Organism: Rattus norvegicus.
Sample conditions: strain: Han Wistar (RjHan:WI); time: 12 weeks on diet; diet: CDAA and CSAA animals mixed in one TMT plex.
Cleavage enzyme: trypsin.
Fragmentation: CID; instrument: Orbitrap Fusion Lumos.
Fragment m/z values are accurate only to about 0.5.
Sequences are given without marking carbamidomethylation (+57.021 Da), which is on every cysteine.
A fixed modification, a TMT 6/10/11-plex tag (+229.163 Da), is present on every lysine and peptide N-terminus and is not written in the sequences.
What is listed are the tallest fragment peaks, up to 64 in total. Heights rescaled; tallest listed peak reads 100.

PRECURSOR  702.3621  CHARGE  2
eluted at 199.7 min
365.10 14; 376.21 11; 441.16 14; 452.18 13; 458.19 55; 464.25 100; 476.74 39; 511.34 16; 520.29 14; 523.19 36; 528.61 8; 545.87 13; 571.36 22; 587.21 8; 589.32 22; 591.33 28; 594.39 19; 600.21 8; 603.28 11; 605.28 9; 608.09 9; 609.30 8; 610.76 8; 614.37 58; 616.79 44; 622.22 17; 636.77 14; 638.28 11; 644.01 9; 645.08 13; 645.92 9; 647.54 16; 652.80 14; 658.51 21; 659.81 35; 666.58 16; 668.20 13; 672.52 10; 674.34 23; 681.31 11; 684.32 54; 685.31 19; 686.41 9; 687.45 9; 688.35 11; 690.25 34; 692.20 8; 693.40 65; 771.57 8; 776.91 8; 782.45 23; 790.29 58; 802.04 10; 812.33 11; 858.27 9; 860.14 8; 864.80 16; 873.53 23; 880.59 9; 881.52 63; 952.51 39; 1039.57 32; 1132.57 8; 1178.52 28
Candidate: AAEIPAVASCW
Reliability: confident, 99%
Elemental formula: C60[13C]4H99N14[15N]O18S; Monoisotopic mass: 1402.7118 Da; Intensity explained: 25%; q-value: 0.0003; Protein: Serine/arginine repetitive matrix 2 (Srrm2, A0A8I6A2Y2); Residues: 1255-1265; Protein's organism: Rattus norvegicus; Order not shown by the fragments: A1-I4, P5-A6, C10-W11
Interpreted peaks:
365.10 14 [y2]; 376.21 11 [n/a]; 441.16 14 [n/a]; 452.18 13 [y3]; 458.19 55 [n/a]; 464.25 100 [n/a]; 476.74 39 [n/a]; 511.34 16 [n/a]; 520.29 14 [n/a]; 523.19 36 [y4]; 528.61 8 [n/a]; 545.87 13 [n/a]; 571.36 22 [n/a]; 587.21 8 [n/a]; 589.32 22 [n/a]; 591.33 28 [n/a]; 594.39 19 [n/a]; 600.21 8 [n/a]; 603.28 11 [n/a]; 605.28 9 [n/a]; 608.09 9 [n/a]; 609.30 8 [n/a]; 610.76 8 [n/a]; 614.37 58 [b4]; 616.79 44 [n/a]; 622.22 17 [y5]; 636.77 14 [n/a]; 638.28 11 [n/a]; 644.01 9 [n/a]; 645.08 13 [n/a]; 645.92 9 [n/a]; 647.54 16 [n/a]; 652.80 14 [n/a]; 658.51 21 [n/a]; 659.81 35 [n/a]; 666.58 16 [n/a]; 668.20 13 [n/a]; 672.52 10 [n/a]; 674.34 23 [n/a]; 681.31 11 [n/a]; 684.32 54 [n/a]; 685.31 19 [n/a]; 686.41 9 [n/a]; 687.45 9 [n/a]; 688.35 11 [n/a]; 690.25 34 [n/a]; 692.20 8 [n/a]; 693.40 65 [n/a]; 771.57 8 [n/a]; 776.91 8 [n/a]; 782.45 23 [b6]; 790.29 58 [y7]; 802.04 10 [n/a]; 812.33 11 [n/a]; 858.27 9 [n/a]; 860.14 8 [n/a]; 864.80 16 [n/a]; 873.53 23 [n/a]; 880.59 9 [n/a]; 881.52 63 [b7]; 952.51 39 [b8]; 1039.57 32 [b9]; 1132.57 8 [n/a]; 1178.52 28 [n/a]